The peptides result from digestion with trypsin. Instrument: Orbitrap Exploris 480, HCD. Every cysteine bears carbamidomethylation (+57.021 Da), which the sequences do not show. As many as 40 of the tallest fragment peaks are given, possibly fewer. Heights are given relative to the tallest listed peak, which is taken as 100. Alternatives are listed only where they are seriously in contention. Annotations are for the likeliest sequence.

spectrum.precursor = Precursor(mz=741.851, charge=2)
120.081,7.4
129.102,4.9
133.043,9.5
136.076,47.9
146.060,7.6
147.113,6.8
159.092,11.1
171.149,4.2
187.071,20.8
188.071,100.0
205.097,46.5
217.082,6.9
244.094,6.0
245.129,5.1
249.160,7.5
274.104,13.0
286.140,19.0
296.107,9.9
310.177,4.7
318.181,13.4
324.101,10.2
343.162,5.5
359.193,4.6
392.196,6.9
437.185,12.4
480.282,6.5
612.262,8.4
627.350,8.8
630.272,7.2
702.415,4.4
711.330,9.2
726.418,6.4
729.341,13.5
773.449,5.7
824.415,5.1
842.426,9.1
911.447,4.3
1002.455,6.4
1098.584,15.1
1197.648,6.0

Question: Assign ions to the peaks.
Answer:
| m/z | ion |
|---|---|
| 205.097 | y1 +W |
| 318.181 | y2 +I |
| 217.082 | b2 +SE |
| 274.104 | b3 +G |
| 630.272 | b7 |
| 729.341 | b8 +V |
| 842.426 | b9 +I |
| 1002.455 | b10 +C |
| 612.262 | b7-18 |
| 711.330 | b8-18 |
| 824.415 | b9-18 |
| 244.094 | GGE internal |
| 286.140 | GEV internal |
| 343.162 | GGEV internal |
| 437.185 | ICY internal |
| 133.043 | imm C(cam) |
| 136.076 | imm Y |
| 159.092 | imm W |

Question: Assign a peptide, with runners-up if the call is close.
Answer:
* SEGLGGEVICYIW [99%]

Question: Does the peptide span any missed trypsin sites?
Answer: None.

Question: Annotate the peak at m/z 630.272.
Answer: m/z 630.272 corresponds to b7, i.e. the first 7 residues (SEGLGGE), charge 1+.

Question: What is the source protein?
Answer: Small ribosomal subunit protein uS8 (rpsH, A0A857DFI3), residues 121 to 133.